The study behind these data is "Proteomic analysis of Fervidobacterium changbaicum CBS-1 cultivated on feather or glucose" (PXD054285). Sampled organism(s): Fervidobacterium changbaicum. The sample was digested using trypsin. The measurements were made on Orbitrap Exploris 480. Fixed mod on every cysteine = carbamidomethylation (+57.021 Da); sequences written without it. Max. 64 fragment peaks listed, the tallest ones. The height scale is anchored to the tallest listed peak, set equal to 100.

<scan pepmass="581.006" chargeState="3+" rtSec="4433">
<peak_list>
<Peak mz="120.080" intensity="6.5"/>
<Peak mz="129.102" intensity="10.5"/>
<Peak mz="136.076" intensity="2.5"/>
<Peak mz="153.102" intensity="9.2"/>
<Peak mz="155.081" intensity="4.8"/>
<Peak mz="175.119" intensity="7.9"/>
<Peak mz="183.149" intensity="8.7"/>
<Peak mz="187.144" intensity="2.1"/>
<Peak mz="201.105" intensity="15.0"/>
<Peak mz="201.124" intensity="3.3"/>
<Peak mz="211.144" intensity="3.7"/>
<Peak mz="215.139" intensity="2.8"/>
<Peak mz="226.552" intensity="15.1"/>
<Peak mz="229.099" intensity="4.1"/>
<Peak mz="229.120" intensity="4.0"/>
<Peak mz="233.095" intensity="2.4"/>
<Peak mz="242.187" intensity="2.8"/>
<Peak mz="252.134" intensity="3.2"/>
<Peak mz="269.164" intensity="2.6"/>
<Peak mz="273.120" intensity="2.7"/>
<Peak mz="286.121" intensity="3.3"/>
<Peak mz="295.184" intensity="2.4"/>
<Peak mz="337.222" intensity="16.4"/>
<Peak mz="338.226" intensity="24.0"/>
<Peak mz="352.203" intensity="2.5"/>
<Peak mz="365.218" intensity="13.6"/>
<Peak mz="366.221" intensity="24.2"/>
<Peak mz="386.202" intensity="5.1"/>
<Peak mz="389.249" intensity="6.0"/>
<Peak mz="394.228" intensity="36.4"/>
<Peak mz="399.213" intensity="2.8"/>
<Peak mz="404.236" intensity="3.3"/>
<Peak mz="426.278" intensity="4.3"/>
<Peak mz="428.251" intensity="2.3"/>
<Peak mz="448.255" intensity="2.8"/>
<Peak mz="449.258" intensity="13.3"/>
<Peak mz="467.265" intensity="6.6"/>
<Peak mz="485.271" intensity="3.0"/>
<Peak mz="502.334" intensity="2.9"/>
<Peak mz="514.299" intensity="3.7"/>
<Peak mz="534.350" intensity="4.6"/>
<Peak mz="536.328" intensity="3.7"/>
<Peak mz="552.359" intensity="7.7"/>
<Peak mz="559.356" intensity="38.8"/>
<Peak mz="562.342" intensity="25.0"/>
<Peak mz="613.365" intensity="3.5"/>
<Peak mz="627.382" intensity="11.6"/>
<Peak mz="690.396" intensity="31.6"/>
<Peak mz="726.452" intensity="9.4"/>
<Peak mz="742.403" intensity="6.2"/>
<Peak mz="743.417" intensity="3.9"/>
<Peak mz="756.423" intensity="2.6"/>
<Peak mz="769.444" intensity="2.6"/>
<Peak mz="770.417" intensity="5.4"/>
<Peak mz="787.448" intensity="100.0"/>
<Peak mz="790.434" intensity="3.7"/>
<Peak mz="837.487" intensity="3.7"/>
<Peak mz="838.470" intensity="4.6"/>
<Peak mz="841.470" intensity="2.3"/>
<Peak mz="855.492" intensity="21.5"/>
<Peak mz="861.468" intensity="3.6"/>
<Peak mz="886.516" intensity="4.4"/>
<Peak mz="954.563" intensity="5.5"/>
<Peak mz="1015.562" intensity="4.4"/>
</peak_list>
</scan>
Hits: {"IKNTGLVEVPMGITLR": "very strong"}
Modified residues: none; Monoisotopic mass: 1739.9968 Da; Share of listed intensity explained: 58%; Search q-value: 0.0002; Source protein: NADH-quinone oxidoreductase subunit NuoF (CBS1_03035, A0ABX5QRD5); Precursor neutral mass: 1739.996 Da; Residues the ladder does not order: I1-K2, N3-G5, T14-L15
Annotation: 175.119: y1 +R | 389.249: y3 +TL | 502.334: y4 +I | 559.356: y5 +G | 690.396: y6 +M | 787.448: y7 +P | 394.228: y7++ | 886.516: y8 +V | 1015.562: y9 +E | 242.187: b2 +IK | 514.299: b5 +NTG | 627.382: b6 +L | 726.452: b7 +V | 855.492: b8 +E | 428.251: b8++ | 954.563: b9 +V | 769.444: y7-H2O | 770.417: y7-NH3 | 837.487: b8-H2O | 838.470: b8-NH3 | 187.144: internal IT-CO | 201.105: internal PM-CO | 201.124: internal VE-CO | 215.139: internal IT | 229.099: internal PM | 229.120: internal VE | 273.120: internal NTG | 286.121: internal PMG | 386.202: internal NTGL